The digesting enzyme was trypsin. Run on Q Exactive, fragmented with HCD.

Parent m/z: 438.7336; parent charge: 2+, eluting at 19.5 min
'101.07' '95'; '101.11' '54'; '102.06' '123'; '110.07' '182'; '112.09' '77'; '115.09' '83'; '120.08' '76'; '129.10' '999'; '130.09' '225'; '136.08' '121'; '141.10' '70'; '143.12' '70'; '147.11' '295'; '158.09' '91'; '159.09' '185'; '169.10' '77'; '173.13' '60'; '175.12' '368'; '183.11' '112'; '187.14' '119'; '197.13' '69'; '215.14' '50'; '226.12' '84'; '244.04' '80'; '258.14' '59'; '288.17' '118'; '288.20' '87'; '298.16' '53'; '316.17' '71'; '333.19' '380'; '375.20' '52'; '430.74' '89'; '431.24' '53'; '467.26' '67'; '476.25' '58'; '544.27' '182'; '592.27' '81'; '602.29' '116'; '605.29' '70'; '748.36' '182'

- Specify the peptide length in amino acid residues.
  Peptide length = 8 residues.

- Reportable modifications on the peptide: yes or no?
  No, there is none to report.

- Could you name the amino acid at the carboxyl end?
  Lysine [K].

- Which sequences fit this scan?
  KGVSGDWK
P(correct): 99%

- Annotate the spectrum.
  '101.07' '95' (?); '101.11' '54' (a(1)); '102.06' '123' (?); '110.07' '182' (?); '112.09' '77' (?); '115.09' '83' (?); '120.08' '76' (?); '129.10' '999' (y(1)-H2O); '130.09' '225' (y(1)-NH3); '136.08' '121' (?); '141.10' '70' (?); '143.12' '70' (?); '147.11' '295' (y(1)); '158.09' '91' (?); '159.09' '185' (immonium W); '169.10' '77' (b(2)-NH3); '173.13' '60' (?); '175.12' '368' (?); '183.11' '112' (?); '187.14' '119' (?); '197.13' '69' (?); '215.14' '50' (?); '226.12' '84' (?); '244.04' '80' (?); '258.14' '59' (?); '288.17' '118' (?); '288.20' '87' (?); '298.16' '53' (?); '316.17' '71' (y(2)-NH3); '333.19' '380' (y(2)); '375.20' '52' (?); '430.74' '89' (?); '431.24' '53' (?); '467.26' '67' (?); '476.25' '58' (?); '544.27' '182' (b(6)); '592.27' '81' (y(5)); '602.29' '116' (?); '605.29' '70' (?); '748.36' '182' (y(7))

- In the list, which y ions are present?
  y1, y2, y5 and y7.